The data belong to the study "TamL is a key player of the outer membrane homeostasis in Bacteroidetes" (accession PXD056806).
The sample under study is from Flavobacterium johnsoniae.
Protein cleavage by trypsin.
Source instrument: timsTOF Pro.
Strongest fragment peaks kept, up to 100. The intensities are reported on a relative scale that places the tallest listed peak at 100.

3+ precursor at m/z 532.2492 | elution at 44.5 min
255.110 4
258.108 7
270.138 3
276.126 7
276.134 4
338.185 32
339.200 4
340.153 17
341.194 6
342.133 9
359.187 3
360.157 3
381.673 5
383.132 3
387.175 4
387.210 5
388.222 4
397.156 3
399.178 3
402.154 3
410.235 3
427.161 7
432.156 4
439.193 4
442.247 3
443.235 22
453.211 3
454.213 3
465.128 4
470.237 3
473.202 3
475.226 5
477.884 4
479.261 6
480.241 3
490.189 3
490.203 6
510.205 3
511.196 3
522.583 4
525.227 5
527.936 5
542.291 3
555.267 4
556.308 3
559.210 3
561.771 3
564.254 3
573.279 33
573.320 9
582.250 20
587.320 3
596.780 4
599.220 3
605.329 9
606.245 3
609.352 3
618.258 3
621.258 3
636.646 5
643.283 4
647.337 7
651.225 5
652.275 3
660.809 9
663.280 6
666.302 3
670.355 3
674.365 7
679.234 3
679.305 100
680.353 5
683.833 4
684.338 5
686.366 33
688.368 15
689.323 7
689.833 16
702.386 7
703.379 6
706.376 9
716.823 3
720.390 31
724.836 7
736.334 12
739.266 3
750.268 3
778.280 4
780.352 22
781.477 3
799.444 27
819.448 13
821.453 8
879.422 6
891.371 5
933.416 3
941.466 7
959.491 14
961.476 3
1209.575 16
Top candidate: GAEQSYC(+57.02)ILMTGHK
Reliability: confident, 99%
Close rivals: -
Modified residues: carbamidomethylation on C7
Elemental formula: C67H107N19O22S2
Theoretical neutral mass: 1593.7279 Da
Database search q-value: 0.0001
From protein: ATP-dependent DNA helicase RecG (SAMN05444388_11047, A0A1M5SLI4)
Position in protein: 589-602
Organism: Flavobacterium johnsoniae
Residues whose order the peaks leave open: G1-E3, G12-K14
Marked peaks: 573.279 (y5); 686.366 (y6); 799.444 (y7); 1209.575 (y10); 959.491 (y8); 660.809 (y11-NH3 2+); 941.466 (y8-H2O); 258.108 (b3); 724.836 (y12-H2O 2+); 341.194 (y3); 891.371 (b8-H2O); 555.267 (y5-H2O); 596.780 (y10-NH3 2+); 778.280 (b7-H2O); 480.241 (y8 2+); 442.247 (y4); 561.771 (y9 2+); 473.202 (b5); 618.258 (b6-H2O)